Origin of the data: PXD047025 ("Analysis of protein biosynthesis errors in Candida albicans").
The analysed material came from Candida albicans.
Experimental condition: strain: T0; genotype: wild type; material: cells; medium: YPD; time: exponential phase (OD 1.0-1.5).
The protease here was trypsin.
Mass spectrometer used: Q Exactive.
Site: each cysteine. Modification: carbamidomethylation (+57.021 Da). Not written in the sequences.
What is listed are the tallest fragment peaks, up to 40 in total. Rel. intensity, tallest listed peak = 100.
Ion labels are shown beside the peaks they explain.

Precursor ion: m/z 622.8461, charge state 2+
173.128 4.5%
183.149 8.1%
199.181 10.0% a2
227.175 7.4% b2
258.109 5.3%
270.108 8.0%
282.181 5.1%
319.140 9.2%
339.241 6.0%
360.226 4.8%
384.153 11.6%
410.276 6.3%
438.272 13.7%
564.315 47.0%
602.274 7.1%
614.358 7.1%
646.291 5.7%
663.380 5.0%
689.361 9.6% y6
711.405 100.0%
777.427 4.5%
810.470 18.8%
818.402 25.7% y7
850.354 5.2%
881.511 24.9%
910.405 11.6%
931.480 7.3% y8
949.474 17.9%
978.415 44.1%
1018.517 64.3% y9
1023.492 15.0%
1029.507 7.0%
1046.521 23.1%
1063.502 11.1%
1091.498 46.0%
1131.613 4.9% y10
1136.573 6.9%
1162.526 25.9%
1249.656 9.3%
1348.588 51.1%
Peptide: ILSIEESAINR 99%
Theoretical neutral mass: 1243.6772 Da
Cleavages seen: 5 of 10
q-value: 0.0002
Source protein: J domain-containing protein (CAALFM_CR01560WA, Q5A9C3)
Measured neutral mass: 1243.678 Da
Order not fixed by the main ion series: E6-R11